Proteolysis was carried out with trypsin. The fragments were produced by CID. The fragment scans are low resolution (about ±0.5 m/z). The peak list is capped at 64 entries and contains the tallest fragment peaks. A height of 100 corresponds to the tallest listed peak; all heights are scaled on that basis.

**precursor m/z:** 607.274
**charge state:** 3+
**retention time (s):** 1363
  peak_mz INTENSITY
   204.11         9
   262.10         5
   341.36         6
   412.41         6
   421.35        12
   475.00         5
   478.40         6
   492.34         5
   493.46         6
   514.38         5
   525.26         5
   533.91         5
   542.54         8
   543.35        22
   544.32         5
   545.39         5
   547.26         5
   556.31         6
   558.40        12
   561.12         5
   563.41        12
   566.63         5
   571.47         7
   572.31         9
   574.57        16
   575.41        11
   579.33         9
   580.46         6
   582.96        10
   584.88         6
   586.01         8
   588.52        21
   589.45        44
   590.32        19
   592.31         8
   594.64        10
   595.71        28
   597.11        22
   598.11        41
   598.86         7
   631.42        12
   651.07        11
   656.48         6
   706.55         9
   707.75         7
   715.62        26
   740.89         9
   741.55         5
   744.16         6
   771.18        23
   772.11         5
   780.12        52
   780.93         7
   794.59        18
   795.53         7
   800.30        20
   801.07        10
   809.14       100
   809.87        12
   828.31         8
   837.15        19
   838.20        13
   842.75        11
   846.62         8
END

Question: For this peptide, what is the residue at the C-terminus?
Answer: Lysine, symbol K.

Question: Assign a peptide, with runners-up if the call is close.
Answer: FNEETDKDNALHSDGK, probability 0.99

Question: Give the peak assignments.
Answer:
* 204.11 = y2
* 262.10 = b2
* 421.35 = y8(2+)
* 525.26 = y5-18
* 543.35 = y5
* 544.32 = y5 isotope
* 547.26 = b9(2+)
* 582.96 = b10(2+)
* 651.07 = y12(2+)
* 656.48 = y6
* 715.62 = y13(2+)
* 780.12 = y14(2+)
* 809.14 = b14(2+)
* 837.15 = y15(2+)

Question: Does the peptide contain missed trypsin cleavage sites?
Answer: Yes: after K7 (1 in all).

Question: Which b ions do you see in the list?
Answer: b2, b9, b10 and b14.